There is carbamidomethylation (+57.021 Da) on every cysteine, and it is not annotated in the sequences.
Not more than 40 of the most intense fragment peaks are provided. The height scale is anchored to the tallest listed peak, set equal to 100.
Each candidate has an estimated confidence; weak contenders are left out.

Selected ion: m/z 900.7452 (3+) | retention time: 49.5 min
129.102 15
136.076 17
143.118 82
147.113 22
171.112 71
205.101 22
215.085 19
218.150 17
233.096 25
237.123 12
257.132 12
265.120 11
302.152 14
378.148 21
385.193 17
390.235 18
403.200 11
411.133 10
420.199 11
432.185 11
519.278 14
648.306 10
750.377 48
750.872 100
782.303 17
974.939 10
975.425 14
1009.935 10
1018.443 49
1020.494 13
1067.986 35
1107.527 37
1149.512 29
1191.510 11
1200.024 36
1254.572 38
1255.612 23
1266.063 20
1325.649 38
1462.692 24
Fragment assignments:
- 129.102: y1-H2O
- 136.076: immonium Y
- 143.118: a2
- 147.113: y1
- 171.112: b2
- 205.101: internal-MT-CO
- 215.085: internal-MT-H2O
- 218.150: y2
- 233.096: internal-MT
- 237.123: internal-TY-CO
- 265.120: internal-TY
- 302.152: b3
- 385.193: b4-H2O
- 390.235: y4
- 403.200: b4
- 411.133: internal-SCY
- 519.278: y5
- 974.939: y17^2
- 1009.935: y18-NH3^2
- 1018.443: y18^2
- 1020.494: y10
- 1067.986: y19^2
- 1107.527: y11
- 1149.512: y20^2
- 1191.510: y21-NH3^2
- 1200.024: y21^2
- 1325.649: y13
- 1462.692: y14
First choice: AVMTYVSCYYHAFSSSQQAETAAK (very strong, 99%)
Elemental formula: C118H174N30O39S2; Precursor mass error: +5.2 ppm; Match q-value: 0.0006; Measured neutral mass: 2699.214 Da; Order taken from the database: A1-V2, C8-Y10, A12-F13, S15-A19, T21-A22

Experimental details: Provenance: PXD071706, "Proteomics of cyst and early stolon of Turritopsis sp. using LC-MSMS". Conditions of this sample: organism: Turritopsis sp; material: cyst; treatment: mechanical injury. The peptides result from digestion with trypsin. Instrument used: LTQ Orbitrap. Fragmentation used: HCD.